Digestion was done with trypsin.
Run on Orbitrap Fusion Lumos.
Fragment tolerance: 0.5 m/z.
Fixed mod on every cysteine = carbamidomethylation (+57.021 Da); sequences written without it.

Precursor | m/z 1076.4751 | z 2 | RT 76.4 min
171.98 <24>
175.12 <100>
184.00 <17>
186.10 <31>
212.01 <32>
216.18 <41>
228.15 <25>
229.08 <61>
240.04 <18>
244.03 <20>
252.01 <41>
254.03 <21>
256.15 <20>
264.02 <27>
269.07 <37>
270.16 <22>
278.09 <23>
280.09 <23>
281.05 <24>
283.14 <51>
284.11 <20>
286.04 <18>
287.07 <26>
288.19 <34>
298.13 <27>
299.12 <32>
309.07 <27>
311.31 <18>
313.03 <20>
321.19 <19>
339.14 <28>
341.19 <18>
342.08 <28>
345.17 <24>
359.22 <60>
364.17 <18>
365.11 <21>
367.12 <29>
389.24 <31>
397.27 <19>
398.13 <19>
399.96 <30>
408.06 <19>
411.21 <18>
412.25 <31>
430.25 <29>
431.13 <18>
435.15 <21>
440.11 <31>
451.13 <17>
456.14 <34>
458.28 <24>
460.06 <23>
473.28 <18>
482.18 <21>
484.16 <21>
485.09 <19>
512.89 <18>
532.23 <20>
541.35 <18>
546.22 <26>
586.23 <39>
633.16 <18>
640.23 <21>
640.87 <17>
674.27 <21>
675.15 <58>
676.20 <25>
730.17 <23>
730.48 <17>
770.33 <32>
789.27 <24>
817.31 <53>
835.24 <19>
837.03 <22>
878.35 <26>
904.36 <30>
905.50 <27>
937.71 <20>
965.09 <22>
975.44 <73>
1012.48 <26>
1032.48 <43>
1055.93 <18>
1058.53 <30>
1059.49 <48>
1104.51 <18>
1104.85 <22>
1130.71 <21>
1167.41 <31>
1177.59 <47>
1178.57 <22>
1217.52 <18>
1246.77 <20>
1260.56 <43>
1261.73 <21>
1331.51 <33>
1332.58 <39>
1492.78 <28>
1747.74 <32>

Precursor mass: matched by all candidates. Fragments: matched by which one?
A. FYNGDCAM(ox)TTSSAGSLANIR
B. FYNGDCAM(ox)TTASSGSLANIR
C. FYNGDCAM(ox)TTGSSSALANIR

B, sequence FYNGDCAM(ox)TTASSGSLANIR.

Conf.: 98%
Peak identities: 175.12 is y1, 283.14 is a2, 288.19 is y2, 311.31 is b2, 397.27 is a3, 408.06 is b3-NH3, 473.28 is y4, 482.18 is b4, 586.23 is y5, 730.17 is y7, 817.31 is y8, 904.36 is y9, 975.44 is y10, 1058.53 is y11-H2O or b9-H2O, 1177.59 is y12, 1178.57 is y12+i